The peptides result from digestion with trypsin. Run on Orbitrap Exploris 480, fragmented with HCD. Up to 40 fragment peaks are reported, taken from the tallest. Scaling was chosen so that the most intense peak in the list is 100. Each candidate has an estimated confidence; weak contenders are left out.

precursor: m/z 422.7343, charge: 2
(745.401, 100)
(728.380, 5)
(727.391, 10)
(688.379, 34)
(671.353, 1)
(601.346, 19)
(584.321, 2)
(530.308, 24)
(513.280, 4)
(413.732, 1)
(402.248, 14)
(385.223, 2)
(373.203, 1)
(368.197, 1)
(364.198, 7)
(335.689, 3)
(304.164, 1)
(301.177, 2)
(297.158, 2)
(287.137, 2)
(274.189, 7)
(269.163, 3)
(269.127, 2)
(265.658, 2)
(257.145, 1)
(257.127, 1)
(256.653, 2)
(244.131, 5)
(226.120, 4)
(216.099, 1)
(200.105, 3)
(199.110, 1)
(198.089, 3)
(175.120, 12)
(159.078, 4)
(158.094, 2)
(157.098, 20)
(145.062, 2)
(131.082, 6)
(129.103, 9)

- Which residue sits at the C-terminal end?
  R (arginine).

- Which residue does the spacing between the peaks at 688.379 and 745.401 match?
  Gap of 57.022 observed, consistent with residue mass 57.021 for glycine (G).

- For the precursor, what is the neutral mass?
  843.454 Da, obtained as 2 × (m/z − 1.00728).

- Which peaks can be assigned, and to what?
    129.103 a2
  131.082 int(SA-CO)
  145.062 int(GS)
  157.098 b2
  158.094 y1-NH3
  159.078 int(SA)
  175.120 y1
  198.089 int(GSA-H2O)
  200.105 int(AQ)
  216.099 int(GSA)
  226.120 b3-H2O
  244.131 b3
  257.127 int(QQ)
  257.145 y4-NH3(2+)
  265.658 y4(2+)
  269.127 int(SAQ-H2O)
  274.189 y2
  287.137 int(SAQ)
  297.158 b4-H2O
  301.177 y5(2+)
  335.689 y6-H2O(2+)
  364.198 y7-H2O(2+)
  373.203 y7(2+)
  385.223 y3-NH3
  402.248 y3
  413.732 precursor-H2O(2+)
  513.280 y4-NH3
  530.308 y4
  584.321 y5-NH3
  601.346 y5
  671.353 y6-NH3
  688.379 y6
  727.391 y7-H2O
  728.380 y7-NH3
  745.401 y7

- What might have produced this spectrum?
  1. VGSAQQVR (99%)

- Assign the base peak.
  Assignment for m/z 745.401: y7, i.e. the last 7 residues (GSAQQVR), charge 1+.

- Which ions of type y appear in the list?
  y1, y2, y3, y4, y5, y6 and y7.